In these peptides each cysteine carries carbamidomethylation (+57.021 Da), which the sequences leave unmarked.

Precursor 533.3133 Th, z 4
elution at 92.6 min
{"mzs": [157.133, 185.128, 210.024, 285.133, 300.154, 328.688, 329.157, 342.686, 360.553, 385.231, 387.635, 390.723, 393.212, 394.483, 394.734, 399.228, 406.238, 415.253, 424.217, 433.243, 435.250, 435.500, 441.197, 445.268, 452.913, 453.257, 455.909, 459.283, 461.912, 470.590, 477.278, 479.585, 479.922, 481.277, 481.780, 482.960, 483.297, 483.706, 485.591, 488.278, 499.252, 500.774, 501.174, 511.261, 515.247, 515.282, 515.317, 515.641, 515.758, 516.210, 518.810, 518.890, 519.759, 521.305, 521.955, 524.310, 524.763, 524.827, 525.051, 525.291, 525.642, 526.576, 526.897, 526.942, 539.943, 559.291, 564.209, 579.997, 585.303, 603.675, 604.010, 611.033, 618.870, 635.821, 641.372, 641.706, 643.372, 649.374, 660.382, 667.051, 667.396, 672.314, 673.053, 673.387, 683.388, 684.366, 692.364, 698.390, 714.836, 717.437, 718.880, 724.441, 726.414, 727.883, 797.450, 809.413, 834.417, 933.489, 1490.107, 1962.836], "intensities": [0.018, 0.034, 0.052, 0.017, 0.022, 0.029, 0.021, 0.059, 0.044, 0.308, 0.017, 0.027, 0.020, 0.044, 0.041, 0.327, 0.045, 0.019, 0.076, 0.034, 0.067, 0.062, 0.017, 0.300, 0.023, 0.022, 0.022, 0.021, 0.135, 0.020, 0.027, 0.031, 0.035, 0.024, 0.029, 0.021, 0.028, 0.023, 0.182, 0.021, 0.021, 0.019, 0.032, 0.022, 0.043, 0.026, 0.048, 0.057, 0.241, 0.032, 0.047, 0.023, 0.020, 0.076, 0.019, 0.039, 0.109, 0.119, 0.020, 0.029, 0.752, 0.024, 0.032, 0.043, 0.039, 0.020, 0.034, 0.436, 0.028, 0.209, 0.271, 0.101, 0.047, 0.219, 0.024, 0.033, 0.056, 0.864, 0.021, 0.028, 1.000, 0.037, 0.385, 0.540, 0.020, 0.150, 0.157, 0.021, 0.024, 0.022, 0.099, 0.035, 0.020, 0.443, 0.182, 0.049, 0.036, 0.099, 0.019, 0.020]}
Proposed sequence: LADDRILPSLPKLIGKSFF, probability 99%
Mods: none | Monoisotopic mass: 2129.2249 Da | Intensity explained: 42% | Cleavages seen: 10 of 18 | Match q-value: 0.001 | Measured neutral mass: 2129.224 Da | Stretches of unproven order: D4-I6, S9-L10, P11-K12, G15-F19
Marked peaks: 585.303 (y5+); 698.390 (y6+ +I); 406.238 (y7++ +L); 518.810 (y9++ +PK); 618.870 (y11++ +SL); 667.396 (y12++ +P); 445.268 (y12+++); 482.960 (y13+++ +L); 611.033 (y16+++ +DRI); 649.374 (y17+++ +D); 673.053 (y18+++ +A); 185.128 (b2+ +LA); 300.154 (b3+ +D); 684.366 (b6+ +DRI); 342.686 (b6++); 797.450 (b7+ +L); 399.228 (b7++); 660.382 (b12++); 157.133 (a2+); 483.297 (y13+++ M+1); 673.387 (y18+++ M+1)

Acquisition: Sample organism: Chlamydomonas reinhardtii. Co-fractionation and crosslinking mass spectrometry to discover conserved protein complexes in Chlamydomonas reinhardtii. A native cell extract was separated by size exclusion chromatography. Each fraction was crosslinked with DSSO and digested with trypsin or chymotrypsin, and each digest was run twice. Conditions of this sample: run type: fraction series; strain: UTEX 90; material: whole-cell native extract; treatment: DSSO crosslinking (0.5 mM, 1 hour); extract: size exclusion chromatography fraction of native extract; fraction: SEC fraction 19. Protein cleavage by chymotrypsin. The instrument was Orbitrap Fusion Lumos, and the fragmentation method was CID.